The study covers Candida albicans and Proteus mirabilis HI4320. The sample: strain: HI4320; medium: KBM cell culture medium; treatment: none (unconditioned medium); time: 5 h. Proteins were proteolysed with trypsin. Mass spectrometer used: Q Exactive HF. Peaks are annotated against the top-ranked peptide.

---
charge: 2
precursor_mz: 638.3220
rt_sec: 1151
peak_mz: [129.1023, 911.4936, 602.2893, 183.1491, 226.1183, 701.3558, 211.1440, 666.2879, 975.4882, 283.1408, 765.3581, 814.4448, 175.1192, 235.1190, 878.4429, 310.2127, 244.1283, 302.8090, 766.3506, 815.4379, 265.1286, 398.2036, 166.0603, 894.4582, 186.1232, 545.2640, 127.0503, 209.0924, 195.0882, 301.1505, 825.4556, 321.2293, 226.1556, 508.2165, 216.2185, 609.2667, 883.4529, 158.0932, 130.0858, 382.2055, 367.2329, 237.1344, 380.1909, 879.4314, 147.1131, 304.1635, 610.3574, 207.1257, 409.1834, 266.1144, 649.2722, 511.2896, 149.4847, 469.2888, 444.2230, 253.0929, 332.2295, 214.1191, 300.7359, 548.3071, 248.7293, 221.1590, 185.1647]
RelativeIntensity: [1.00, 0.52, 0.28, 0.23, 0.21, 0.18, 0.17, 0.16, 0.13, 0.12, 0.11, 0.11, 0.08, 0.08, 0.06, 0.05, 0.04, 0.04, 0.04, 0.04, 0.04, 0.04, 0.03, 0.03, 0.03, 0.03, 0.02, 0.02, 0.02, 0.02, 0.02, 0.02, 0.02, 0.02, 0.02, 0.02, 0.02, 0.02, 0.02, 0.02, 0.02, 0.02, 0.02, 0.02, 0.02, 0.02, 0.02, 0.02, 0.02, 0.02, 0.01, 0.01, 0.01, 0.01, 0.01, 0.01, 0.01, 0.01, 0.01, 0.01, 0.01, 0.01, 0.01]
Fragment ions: 175.1192 (y_1 +R) | 304.1635 (y_2 +E) | 508.2165 (y_4 +GM[Oxidation]) | 609.2667 (y_5 +T) | 666.2879 (y_6 +G) | 765.3581 (y_7 +V) | 878.4429 (y_8 +L) | 975.4882 (y_9 +P) | 301.1505 (b_3 +GDK) | 398.2036 (b_4 +P) | 511.2896 (b_5 +L) | 610.3574 (b_6 +V) | 825.4556 (b_9 +GTG) | 158.0932 (y_1-NH3) | 444.2230 (y_4-CH4SO) | 602.2893 (y_6-CH4SO) | 701.3558 (y_7-CH4SO) | 814.4448 (y_8-CH4SO) | 911.4936 (y_9-CH4SO) | 283.1408 (b_3-H2O) | 380.1909 (b_4-H2O)
Candidate peptides:
- GDKPLVGTGM[Oxidation]ER (confidence 99%)
Molecular formula: C52H90N16O19S; Theoretical neutral mass: 1274.6289 Da; Cleavages seen: 9 of 11; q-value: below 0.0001; Source protein: DNA-directed RNA polymerase subunit beta (rpoB, B4EYU9); Taxon: Proteus mirabilis; Observed mass: 1274.629 Da; Residues the ladder does not order: G1-K3